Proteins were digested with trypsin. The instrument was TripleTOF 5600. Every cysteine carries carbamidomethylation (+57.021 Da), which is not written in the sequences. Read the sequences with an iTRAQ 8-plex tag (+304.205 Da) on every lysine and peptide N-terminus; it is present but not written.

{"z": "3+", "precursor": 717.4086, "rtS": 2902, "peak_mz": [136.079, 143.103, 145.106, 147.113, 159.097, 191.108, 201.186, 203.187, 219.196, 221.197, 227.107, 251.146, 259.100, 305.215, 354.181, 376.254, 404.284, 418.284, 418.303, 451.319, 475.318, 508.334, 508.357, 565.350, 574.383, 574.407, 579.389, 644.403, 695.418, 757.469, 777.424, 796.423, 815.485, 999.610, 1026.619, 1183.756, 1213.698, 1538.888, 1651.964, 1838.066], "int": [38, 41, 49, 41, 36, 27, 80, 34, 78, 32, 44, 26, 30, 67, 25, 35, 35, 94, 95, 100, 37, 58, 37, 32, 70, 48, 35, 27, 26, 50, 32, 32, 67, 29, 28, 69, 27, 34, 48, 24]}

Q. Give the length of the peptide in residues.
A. Residue count: 13.

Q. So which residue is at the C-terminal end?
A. Lysine, symbol K.

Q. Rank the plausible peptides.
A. IPEILEVDIEDEK, probability 99%

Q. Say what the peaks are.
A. 305.22 is intact tag; 418.30 is b1; 451.32 is y1; 644.40 is b3; 757.47 is b4; 999.61 is b6; 1213.70 is b8

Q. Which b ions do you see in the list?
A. b1, b3, b4, b6 and b8.